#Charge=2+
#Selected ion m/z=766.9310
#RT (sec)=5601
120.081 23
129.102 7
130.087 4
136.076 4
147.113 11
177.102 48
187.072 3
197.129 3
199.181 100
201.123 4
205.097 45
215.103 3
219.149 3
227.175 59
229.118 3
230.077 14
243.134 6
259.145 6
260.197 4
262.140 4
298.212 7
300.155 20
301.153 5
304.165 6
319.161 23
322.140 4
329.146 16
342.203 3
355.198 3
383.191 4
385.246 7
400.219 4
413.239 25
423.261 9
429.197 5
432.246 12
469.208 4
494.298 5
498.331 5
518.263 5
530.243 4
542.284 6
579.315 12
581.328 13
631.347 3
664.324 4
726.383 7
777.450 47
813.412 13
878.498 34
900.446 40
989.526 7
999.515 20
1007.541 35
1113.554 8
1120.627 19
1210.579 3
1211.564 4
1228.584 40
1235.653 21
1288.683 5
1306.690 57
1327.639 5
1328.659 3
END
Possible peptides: no peptide assigned
Measured neutral mass: 1531.847 Da

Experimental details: Source species: Methylocystis hydrogenophila. Sample details: strain: SC2; material: cells. Digest: trypsin. The mass spectrometer was Q Exactive.